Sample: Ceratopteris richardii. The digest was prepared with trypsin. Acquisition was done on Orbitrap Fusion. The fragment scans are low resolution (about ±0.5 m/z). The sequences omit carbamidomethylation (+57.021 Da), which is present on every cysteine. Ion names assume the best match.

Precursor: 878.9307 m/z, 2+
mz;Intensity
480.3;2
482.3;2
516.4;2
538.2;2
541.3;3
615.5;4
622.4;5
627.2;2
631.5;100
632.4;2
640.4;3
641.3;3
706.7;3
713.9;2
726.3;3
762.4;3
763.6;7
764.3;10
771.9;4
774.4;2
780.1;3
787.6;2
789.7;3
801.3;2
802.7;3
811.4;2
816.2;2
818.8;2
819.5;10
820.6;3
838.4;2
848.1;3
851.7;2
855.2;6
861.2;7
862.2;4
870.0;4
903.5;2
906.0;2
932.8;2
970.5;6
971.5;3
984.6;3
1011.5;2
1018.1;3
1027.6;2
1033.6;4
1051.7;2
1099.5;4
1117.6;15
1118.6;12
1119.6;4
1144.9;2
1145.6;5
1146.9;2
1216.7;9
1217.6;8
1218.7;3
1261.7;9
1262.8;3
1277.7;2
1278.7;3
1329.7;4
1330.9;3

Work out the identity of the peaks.
480.3: y4, 970.5: y8, 1117.6: y9, 1216.7: y10, 1329.7: y11, 541.3: b6, 640.4: b7, 787.6: b8, 1277.7: b12, 838.4: y7-NH3, 1099.5: y9-H2O, 622.4: b7-H2O, 971.5: y8 M+1, 1118.6: y9 M+1, 1217.6: y10 M+1

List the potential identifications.
#1 ADGALLVFDEVM[Oxidation]TGFR, probability 0.99

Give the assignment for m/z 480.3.
The annotation at m/z 480.3 is y4, which stands for the last 4 residues (TGFR), charge 1+.